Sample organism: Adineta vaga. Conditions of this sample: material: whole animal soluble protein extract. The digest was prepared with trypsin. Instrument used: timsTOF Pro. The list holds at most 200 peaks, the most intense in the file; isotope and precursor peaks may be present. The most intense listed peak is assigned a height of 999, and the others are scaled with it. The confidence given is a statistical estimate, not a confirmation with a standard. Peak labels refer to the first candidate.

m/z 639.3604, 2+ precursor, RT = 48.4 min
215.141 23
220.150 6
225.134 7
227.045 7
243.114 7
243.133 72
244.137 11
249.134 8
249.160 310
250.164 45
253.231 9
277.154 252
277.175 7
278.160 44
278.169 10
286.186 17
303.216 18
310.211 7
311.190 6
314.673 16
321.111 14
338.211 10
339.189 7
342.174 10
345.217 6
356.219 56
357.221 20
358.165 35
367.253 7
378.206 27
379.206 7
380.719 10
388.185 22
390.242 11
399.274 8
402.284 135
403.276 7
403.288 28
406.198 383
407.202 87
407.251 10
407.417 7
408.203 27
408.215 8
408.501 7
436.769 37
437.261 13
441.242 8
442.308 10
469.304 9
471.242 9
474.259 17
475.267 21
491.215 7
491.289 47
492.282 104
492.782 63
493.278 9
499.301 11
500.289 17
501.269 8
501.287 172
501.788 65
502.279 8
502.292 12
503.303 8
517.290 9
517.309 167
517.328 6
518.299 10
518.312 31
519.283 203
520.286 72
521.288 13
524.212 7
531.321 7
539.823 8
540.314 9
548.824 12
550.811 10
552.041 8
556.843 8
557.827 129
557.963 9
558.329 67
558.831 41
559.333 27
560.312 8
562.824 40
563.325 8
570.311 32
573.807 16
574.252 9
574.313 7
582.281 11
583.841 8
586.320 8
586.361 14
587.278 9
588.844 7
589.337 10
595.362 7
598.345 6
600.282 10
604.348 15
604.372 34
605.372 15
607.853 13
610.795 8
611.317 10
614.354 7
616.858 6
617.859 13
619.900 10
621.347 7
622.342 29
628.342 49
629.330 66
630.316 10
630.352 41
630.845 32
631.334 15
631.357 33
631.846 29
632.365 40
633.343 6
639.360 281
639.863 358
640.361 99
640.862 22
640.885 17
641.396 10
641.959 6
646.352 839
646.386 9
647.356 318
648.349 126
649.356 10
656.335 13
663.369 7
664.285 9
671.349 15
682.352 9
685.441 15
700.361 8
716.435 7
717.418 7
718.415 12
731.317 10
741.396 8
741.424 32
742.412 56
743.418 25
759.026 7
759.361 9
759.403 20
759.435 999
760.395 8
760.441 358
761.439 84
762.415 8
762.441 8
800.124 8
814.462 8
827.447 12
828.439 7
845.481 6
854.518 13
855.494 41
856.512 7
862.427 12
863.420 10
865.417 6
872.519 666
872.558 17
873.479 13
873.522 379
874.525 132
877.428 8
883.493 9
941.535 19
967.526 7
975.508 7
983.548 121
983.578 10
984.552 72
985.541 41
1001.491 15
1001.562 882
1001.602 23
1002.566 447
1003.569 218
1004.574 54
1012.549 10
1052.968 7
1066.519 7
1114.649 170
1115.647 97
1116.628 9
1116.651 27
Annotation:
303.216: y2
402.284: y3
517.309: y4
646.352: y5
759.435: y6
872.519: y7
436.769: y7++
1001.562: y8
501.287: y8++
1114.649: y9
557.827: y9++
277.154: b2
406.198: b3
519.283: b4
632.365: b5
975.508: b8
286.186: y2-NH3
499.301: y4-H2O
500.289: y4-NH3
628.342: y5-H2O
629.330: y5-NH3
314.673: y5-H2O++
741.424: y6-H2O
742.412: y6-NH3
854.518: y7-H2O
855.494: y7-NH3
983.548: y8-H2O
492.282: y8-H2O++
548.824: y9-H2O++
388.185: b3-H2O
501.269: b4-H2O
614.354: b5-H2O
249.160: a2
378.206: a3
491.289: a4
604.372: a5
630.352: prec-H2O++
630.845: prec-NH3++
639.360: prec++
215.141: int(LE-CO)
243.133: int(LE)
356.219: int(LEL)
469.304: int(LELI)
471.242: int(LIES(fo))
244.137: int(LE) M+1
250.164: a2 M+1
278.160: b2 M+1
357.221: int(LEL) M+1
379.206: a3 M+1
403.288: y3 M+1
407.202: b3 M+1
408.203: b3 M+2
492.782: y8-H2O++ M+1
501.788: y8++ M+1
502.292: y8++ M+2
518.312: y4 M+1
520.286: b4 M+1
521.288: b4 M+2
558.329: y9++ M+1
558.831: y9++ M+2
559.333: y9++ M+3
605.372: a5 M+1
639.863: prec++ M+1
640.361: prec++ M+2
640.862: prec++ M+3
647.356: y5 M+1
743.418: y6-NH3 M+1
760.441: y6 M+1
761.439: y6 M+2
762.441: y6 M+3
873.522: y7 M+1
874.525: y7 M+2
984.552: y8-H2O M+1
1002.566: y8 M+1
1003.569: y8 M+2
1004.574: y8 M+3
1115.647: y9 M+1
1116.651: y9 M+2
ID: YLELIES(fo)VKR
Reliability: highly likely
Molecular formula: C58H96N14O18
Precursor error: +2.8 ppm
Matched intensity: 87%
Order not shown by the fragments: K9-R10